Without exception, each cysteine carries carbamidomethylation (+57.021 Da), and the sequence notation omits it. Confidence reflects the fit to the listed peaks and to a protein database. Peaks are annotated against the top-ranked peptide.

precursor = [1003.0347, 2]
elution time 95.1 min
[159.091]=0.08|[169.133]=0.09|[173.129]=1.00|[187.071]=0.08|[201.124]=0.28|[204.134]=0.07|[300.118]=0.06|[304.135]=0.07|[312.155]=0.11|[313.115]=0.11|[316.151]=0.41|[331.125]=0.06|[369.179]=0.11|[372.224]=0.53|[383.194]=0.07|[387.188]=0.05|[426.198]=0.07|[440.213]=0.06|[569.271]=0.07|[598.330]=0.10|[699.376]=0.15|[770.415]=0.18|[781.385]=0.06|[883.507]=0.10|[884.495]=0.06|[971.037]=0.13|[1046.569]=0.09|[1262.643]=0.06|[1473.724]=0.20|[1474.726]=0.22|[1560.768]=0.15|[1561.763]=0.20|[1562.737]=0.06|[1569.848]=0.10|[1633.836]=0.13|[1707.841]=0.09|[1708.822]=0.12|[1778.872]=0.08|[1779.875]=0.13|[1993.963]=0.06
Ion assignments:
ion	m/z
y4	372.224
b14	1633.836
y2-NH3	201.124
b14-CH4SO	1569.848
precursor-CH4SO(2+)	971.037
Match: RLLEGMEM[Oxidation]IFGQVIPGAK [low]; else RLLEGM[Oxidation]EMIFGQVIPGAK [very low]
Measured neutral mass: 2004.055 Da

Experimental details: Sample origin: Bos taurus. Recorded for this sample: material: anterior pituitary; treatment: high plane of nutrition; time: 21 weeks of age. Enzyme: trypsin. Fragment spectra were generated by HCD and measured on Q Exactive HF.